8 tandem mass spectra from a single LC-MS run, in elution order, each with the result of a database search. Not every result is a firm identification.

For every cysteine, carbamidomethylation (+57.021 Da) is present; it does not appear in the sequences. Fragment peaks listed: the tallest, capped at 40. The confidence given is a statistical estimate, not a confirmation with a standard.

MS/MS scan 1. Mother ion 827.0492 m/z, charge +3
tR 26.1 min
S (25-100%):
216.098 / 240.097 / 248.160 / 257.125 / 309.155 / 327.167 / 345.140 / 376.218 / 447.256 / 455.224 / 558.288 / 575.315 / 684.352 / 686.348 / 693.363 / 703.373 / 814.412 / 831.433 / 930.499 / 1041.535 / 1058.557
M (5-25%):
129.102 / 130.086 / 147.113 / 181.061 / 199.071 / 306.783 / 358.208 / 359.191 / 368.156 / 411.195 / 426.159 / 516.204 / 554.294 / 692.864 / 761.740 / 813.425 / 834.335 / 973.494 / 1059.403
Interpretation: SQENGTSESSSPTQQVQQQAQTK picked at isotope +1
Estimated confidence: very high, 99%
PTMs: none | Elemental formula: C97H160N32O44
Ion assignments: 147.113 y1; 248.160 y2; 376.218 y3; 447.256 y4; 575.315 y5; 703.373 y6; 831.433 y7; 930.499 y8; 1058.557 y9; 692.864 y12++; 216.098 b2; 345.140 b3; 516.204 b5; 129.102 y1-H2O; 130.086 y1-NH3; 358.208 y3-H2O; 359.191 y3-NH3; 558.288 y5-NH3; 686.348 y6-NH3; 813.425 y7-H2O; 814.412 y7-NH3; 1041.535 y9-NH3; 684.352 y12-NH3++; 199.071 b2-NH3; 257.125 int QQ; 309.155 int PTQ-H2O; 327.167 int PTQ; 455.224 int PTQQ; 554.294 int PTQQV; 693.363 y12++ isotope

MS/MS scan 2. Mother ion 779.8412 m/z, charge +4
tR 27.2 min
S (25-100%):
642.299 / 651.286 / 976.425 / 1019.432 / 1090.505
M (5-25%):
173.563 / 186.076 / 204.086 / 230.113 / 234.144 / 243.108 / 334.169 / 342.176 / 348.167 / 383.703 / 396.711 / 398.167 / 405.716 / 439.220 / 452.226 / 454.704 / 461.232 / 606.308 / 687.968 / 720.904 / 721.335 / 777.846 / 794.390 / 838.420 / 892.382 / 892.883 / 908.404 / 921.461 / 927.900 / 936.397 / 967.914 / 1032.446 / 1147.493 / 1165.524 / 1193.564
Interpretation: WRETS[+79.9663]PVTQPANDSTNSSNDKDSGVESK
Estimated confidence: moderate, 75%
Not ruled out: WRET[+79.9663]SPVTQPANDSTNSSNDKDSGVESK - very low, 15%
Same sequence; the site is what is uncertain.
Ion assignments for the leading candidate: 234.144 y2; 606.308 y6; 721.335 y7; 777.846 y15++; 892.382 y17++; 927.900 y18++; 651.286 y19+++; 936.397 b7; 642.299 b5-H3PO4; 838.420 b7-H3PO4; 1019.432 b8-H2O; 1147.493 b9-H2O; 908.404 a7; 230.113 int TQ; 398.167 int PAND; 892.883 y17++ isotope

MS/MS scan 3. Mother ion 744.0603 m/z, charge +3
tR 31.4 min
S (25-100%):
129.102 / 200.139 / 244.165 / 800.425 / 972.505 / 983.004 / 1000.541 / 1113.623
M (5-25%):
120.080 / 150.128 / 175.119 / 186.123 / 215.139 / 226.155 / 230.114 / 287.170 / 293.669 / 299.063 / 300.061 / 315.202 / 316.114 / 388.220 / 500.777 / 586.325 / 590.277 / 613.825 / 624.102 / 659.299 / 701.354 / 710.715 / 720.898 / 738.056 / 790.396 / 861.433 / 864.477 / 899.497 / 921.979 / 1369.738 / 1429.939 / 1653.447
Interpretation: no reliable match

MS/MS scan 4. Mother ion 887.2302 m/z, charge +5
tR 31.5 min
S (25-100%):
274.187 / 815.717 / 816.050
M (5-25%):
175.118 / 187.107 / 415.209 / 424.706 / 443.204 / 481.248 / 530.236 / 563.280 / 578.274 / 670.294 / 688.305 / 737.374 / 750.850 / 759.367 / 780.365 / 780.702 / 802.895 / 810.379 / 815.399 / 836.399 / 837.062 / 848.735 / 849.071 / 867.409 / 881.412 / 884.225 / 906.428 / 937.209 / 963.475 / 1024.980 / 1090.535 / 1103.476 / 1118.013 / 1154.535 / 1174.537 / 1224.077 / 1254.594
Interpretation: ASFHSGTPPPFGGASHLYIPAPPHHHPHHHAPQQHQM[+15.9949]DVR picked at isotope +1
Estimated confidence: high, 85%
Not ruled out: other - very low, 15%
PTMs: oxidation on M37 | Elemental formula: C199H280N64O52S
Ion assignments: 175.118 y1; 274.187 y2; 1154.535 y9; 867.409 y14++; 780.365 y19+++; 836.399 y21+++; 443.204 b4; 530.236 b5; 688.305 b7; 906.428 b18++; 737.374 y6-CH4SO; 1090.535 y9-CH4SO; 670.294 b7-H2O; 415.209 a4; 780.702 y19+++ isotope

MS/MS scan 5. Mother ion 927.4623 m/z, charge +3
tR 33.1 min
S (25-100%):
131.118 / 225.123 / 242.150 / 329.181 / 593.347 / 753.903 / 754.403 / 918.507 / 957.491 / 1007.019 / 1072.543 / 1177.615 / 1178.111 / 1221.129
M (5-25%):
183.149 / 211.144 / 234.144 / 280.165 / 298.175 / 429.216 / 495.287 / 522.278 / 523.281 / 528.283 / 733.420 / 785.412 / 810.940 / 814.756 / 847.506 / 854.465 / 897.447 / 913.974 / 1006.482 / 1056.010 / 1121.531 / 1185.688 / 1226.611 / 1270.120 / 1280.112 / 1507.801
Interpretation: LQSPIMVSGNTHYS[+79.9663]PVHEVVPRPR
Estimated confidence: moderate, 70%
Not ruled out: LQSPIMVSGNT[+79.9663]HYSPVHEVVPRPR - very low, 15%; other - very low, 15%
Same sequence; the site is what is uncertain.
Ion assignments for the leading candidate: 495.287 y8++; 1185.688 y10; 593.347 y10++; 1006.482 y17++; 1056.010 y18++; 1121.531 y19++; 1226.611 y21++; 1270.120 y22++; 242.150 b2; 329.181 b3; 913.974 y16-H3PO4++; 957.491 y17-H3PO4++; 1007.019 y18-H3PO4++; 1072.543 y19-H3PO4++; 1177.615 y21-H3PO4++; 1221.129 y22-H3PO4++; 225.123 b2-NH3; 183.149 int PI-CO; 211.144 int PI; 280.165 int SPI-H2O; 298.175 int SPI; 429.216 int SPIM; 528.283 int PIMVS; 1178.111 y21-H3PO4++ isotope

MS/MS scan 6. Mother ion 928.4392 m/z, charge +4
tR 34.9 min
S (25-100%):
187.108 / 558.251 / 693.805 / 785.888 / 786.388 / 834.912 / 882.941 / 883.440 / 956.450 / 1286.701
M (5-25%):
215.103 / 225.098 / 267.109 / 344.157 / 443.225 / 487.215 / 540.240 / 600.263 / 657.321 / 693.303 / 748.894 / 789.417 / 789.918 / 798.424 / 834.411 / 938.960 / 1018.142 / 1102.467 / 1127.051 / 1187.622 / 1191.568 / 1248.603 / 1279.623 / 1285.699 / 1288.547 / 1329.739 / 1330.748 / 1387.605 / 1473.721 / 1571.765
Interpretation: DVSGGAAVWGAAGDNHHNVEPPPPQVTHFNMVDASK picked at isotope +2
Estimated confidence: high, 90%
PTMs: none | Elemental formula: C161H238N48O52S
Ion assignments: 1248.603 y11; 1473.721 y13; 785.888 y14++; 834.411 y15++; 882.941 y16++; 1018.142 y28+++; 215.103 b2; 487.215 b6; 558.251 b7; 657.321 b8; 540.240 b7-H2O; 187.108 a2; 786.388 y14++ isotope; 834.912 y15++ isotope; 883.440 y16++ isotope

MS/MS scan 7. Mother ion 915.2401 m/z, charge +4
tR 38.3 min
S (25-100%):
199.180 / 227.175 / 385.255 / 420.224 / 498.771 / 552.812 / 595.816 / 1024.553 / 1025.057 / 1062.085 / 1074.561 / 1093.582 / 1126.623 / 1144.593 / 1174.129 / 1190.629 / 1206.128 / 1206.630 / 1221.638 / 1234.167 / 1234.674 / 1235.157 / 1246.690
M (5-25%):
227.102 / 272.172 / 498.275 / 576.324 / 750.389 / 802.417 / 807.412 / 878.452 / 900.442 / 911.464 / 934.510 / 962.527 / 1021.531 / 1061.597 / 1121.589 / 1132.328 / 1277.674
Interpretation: LLAQVSGGHAVAAAPEPPRPQPPPQPMSLLQM[+15.9949]LNK picked at isotope +1
Estimated confidence: high, 85%
Not ruled out: other - very low, 15%
PTMs: oxidation on M32 | Elemental formula: C162H266N46O46S2
Ion assignments: 962.527 y8; 1093.582 y9; 1190.629 y10; 595.816 y10++; 1206.128 y21++; 227.175 b2; 934.510 b10; 552.812 b12++; 1246.690 b14; 1024.553 b21++; 1234.167 b25++; 1126.623 y10-CH4SO; 1174.129 y21-CH4SO++; 199.180 a2; 227.102 int PE; 420.224 int PQPP; 576.324 int PPRPQ; 1025.057 b21++ isotope; 1206.630 y21++ isotope; 1234.674 b25++ isotope

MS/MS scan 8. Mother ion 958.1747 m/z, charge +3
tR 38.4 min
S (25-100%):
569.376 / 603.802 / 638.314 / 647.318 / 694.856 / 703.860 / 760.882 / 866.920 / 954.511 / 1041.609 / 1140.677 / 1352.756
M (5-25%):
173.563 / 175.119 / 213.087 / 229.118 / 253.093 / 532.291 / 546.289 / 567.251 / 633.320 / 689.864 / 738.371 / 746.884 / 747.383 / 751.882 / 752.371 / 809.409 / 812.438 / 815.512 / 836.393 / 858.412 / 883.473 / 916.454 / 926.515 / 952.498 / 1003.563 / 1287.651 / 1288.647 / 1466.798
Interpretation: TGR[+14.0157]GGLAGGAAAHDSLNPDVPEFVPLALR
Estimated confidence: moderate, 75%
Not ruled out: other - very low, 25%
Ion assignments: 175.119 y1; 569.376 y5; 815.512 y7; 1041.609 y9; 1140.677 y10; 1352.756 y12; 1466.798 y13; 812.438 b10; 883.473 b11; 954.511 b12; 546.289 b13++; 603.802 b14++; 647.318 b15++; 703.860 b16++; 760.882 b17++; 809.409 b18++; 866.920 b19++; 916.454 b20++; 638.314 b15-H2O++; 694.856 b16-H2O++; 751.882 b17-H2O++; 752.371 b17-NH3++; 858.412 b19-NH3++; 926.515 a12; 952.498 precursor-NH3+++; 213.087 int PD; 253.093 int HD

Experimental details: The digestion used trypsin. Tandem mass spectra were obtained on Orbitrap Fusion.